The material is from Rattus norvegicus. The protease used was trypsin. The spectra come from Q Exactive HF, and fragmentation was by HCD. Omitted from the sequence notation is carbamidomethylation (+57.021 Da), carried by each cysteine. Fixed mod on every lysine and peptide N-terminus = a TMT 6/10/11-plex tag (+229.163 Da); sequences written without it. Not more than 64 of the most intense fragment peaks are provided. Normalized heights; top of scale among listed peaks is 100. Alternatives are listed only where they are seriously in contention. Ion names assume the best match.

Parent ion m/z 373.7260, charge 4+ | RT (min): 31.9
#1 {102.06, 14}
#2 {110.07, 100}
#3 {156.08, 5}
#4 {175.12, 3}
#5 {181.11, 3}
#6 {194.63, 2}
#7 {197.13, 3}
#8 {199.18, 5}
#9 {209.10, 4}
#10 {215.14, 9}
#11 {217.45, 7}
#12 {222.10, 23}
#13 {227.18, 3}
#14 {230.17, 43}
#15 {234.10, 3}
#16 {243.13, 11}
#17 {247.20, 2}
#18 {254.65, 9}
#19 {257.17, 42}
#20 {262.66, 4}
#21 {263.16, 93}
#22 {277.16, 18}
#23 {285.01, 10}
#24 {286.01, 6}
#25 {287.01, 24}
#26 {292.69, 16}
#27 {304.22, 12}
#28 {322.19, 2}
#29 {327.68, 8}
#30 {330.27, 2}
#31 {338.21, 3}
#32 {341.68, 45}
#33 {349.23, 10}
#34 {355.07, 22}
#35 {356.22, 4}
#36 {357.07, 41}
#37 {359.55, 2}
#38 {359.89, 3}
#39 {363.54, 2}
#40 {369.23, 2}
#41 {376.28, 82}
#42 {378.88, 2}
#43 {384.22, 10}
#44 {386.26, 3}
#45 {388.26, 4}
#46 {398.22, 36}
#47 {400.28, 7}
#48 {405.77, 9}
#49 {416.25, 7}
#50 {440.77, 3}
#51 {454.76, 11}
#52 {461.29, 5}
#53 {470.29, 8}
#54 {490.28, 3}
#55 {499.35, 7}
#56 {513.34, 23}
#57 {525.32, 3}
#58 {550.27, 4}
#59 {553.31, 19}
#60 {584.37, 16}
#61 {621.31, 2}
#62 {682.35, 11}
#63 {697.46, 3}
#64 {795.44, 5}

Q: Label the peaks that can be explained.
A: 376.28 -> y1 | 513.34 -> y2 | 257.17 -> y2++ | 584.37 -> y3 | 292.69 -> y3++ | 697.46 -> y4 | 349.23 -> y4++ | 405.77 -> y5++ | 470.29 -> y6++ | 359.55 -> y7+++ | 416.25 -> b1 | 553.31 -> b2 | 277.16 -> b2++ | 682.35 -> b3 | 341.68 -> b3++ | 795.44 -> b4 | 398.22 -> b4++ | 454.76 -> b5++ | 490.28 -> b6++ | 461.29 -> y6-H2O++ | 388.26 -> a1 | 525.32 -> a2 | 369.23 -> precursor-H2O++++ | 181.11 -> internal AH-CO | 199.18 -> internal LL-CO | 209.10 -> internal AH | 215.14 -> internal EL-CO | 227.18 -> internal LL | 243.13 -> internal EL | 322.19 -> internal LAH | 338.21 -> internal ELL-H2O | 356.22 -> internal ELL | 102.06 -> Imm-E | 110.07 -> Imm-H | 230.17 -> cleaved tag | 359.89 -> y7+++ M+1

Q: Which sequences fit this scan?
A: WHELLAHK (confidence 0.99)

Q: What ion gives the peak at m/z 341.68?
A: What appears at m/z 341.68 is b3++, namely the first 3 residues (WHE), charge 2+.

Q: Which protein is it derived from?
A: Acid ceramidase (Asah1, Q6P7S1), residues 61 to 68.

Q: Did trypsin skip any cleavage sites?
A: None present.